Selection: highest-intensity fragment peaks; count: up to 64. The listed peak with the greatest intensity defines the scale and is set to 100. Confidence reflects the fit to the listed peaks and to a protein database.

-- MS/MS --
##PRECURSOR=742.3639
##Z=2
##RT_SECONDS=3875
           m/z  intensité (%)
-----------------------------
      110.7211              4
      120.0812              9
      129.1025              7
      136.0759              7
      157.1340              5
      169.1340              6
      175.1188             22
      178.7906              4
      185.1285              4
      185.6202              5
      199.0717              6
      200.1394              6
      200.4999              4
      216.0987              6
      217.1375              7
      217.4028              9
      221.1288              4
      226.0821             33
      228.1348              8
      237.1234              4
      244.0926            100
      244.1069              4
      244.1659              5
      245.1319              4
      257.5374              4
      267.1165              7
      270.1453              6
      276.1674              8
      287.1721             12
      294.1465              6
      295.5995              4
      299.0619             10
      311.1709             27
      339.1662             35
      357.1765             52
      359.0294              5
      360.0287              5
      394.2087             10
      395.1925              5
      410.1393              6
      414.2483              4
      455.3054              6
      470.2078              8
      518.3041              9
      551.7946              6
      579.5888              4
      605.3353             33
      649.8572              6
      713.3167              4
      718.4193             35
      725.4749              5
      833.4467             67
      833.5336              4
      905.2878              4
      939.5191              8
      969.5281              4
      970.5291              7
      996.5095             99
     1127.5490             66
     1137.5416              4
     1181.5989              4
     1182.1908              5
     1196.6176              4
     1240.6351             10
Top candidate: ENIMYDLSK[GG]TR, 0.99
Chemical formula: C62H102N18O22S | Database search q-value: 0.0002 | Protein: CUE1, KIS4 (A0A0F7SKU4) | Neutral mass: 1482.713 Da | Order not shown by the fragments: E1-N2
Fragment ions:
- imm Y, 136.0759
- y1+, 175.1188
- internal-NI-CO, 200.1394
- a2+, 216.0987
- internal-IM-CO, 217.1375
- b2-H2O+, 226.0821
- internal-NI, 228.1348
- b2+, 244.0926
- internal-IM, 245.1319
- y2+, 276.1674
- b3-H2O+, 339.1662
- b3+, 357.1765
- internal-MYD, 410.1393
- b4-H2O+, 470.2078
- y3+, 518.3041
- y4+, 605.3353
- y5+, 718.4193
- y6+, 833.4467
- y7+, 996.5095
- y8+, 1127.5490
- y9+, 1240.6351

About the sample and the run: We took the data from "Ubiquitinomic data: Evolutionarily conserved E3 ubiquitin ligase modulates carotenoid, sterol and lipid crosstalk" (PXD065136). The sample originates from Phaffia rhodozyma. Recorded for this sample: strain: CBS 6938; genotype: wild type; material: cells; time: 12 h culture; extract: K-ε-GG ubiquitin remnant peptide enrichment. The proteins were cleaved with trypsin. Run on Q Exactive HF-X, fragmented with HCD.